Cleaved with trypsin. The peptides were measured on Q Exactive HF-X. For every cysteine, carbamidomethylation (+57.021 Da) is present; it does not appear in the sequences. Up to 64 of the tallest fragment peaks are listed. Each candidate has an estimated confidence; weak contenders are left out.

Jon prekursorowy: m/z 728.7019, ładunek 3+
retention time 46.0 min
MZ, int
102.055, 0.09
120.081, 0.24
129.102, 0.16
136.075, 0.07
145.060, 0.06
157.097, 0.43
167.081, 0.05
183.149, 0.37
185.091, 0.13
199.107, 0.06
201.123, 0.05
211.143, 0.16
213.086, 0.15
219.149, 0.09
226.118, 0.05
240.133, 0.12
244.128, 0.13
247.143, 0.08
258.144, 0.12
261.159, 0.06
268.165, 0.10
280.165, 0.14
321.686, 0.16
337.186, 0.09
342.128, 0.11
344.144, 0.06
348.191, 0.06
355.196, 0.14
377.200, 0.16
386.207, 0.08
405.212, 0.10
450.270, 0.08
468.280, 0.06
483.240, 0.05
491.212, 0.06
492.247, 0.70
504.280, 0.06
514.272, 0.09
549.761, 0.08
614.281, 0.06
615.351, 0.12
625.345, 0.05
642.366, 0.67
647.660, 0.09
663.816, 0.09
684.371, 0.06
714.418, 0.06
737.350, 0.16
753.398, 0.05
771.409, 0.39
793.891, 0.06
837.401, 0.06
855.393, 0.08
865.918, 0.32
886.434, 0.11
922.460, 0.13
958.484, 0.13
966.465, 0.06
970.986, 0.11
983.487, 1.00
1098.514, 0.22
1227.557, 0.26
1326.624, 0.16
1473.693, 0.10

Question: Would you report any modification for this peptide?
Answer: No reportable modification.

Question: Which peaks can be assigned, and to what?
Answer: y5 at 642.366 | y5++ at 321.686 | y6 at 771.409 | y6++ at 386.207 | y7 at 886.434 | y8 at 983.487 | y8++ at 492.247 | y9 at 1098.514 | y9++ at 549.761 | y10 at 1227.557 | y10++ at 614.281 | y11 at 1326.624 | y11++ at 663.816 | y12 at 1473.693 | y12++ at 737.350 | y13++ at 793.891 | y14++ at 837.401 | y15++ at 865.918 | y16++ at 922.460 | y17++ at 970.986 | y17+++ at 647.660 | b2 at 157.097 | b3 at 244.128 | y5-NH3 at 625.345 | y6-H2O at 753.398 | y6-H2O++ at 377.200 | y8-NH3 at 966.465 | y8-H2O++ at 483.240 | b3-H2O at 226.118 | a2 at 129.102 | int GS at 145.060 | int SP-H2O at 167.081 | int PL-CO at 183.149 | int SP at 185.091 | int SL at 201.123 | int PL at 211.143 | int DP at 213.086 | int FV-CO at 219.149 | int LGS-H2O at 240.133 | int FV at 247.143 | int LGS at 258.144 | int LF at 261.159 | int PLG at 268.165 | int EDP at 342.128 | int VED at 344.144 | int SLF at 348.191 | int GSPL at 355.196 | int GSLF at 405.212 | int PLGSL at 468.280 | int FVED at 491.212 | int PLGSLF at 615.351 | imm. E at 102.055 | imm. F at 120.081

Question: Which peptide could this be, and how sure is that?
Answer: VGSPLGSLFVEDPDEPQNRK
Match confidence: very high